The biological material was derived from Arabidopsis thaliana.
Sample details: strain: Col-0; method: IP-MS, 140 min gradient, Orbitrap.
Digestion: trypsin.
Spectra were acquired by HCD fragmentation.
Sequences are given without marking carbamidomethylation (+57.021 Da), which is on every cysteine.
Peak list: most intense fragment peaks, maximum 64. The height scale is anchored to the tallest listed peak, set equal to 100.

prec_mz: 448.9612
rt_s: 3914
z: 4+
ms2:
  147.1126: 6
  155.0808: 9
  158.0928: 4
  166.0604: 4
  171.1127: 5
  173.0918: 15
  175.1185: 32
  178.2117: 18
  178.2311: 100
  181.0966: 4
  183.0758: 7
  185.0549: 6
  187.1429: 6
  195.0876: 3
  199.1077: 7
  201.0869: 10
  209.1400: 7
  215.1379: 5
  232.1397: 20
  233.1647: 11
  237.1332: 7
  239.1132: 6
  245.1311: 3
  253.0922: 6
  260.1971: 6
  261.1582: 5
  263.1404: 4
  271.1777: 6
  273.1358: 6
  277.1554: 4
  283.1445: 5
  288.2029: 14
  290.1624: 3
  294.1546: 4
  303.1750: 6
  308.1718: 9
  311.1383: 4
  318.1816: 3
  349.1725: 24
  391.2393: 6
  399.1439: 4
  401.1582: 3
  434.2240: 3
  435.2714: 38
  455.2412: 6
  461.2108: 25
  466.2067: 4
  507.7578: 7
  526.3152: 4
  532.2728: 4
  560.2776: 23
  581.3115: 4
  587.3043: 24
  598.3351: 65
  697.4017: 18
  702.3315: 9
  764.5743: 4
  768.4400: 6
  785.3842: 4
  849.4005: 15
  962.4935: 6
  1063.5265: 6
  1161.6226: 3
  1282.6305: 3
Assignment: ACTHYPTLFDHFQR
ID confidence: confident
Next best: nothing close
Modified residues: only the fixed ones
Formula: C81H113N23O22S
Theoretical neutral mass: 1791.8151 Da
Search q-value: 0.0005
Stretches of unproven order: A1-P6, H11-F12
Fragment ions: y1-NH3 at 158.0928; y1 at 175.1185; y4²⁺ at 294.1546; y2 at 303.1750; y8²⁺ at 532.2728; y4 at 587.3043; y5 at 702.3315; y6 at 849.4005; y7 at 962.4935; y8 at 1063.5265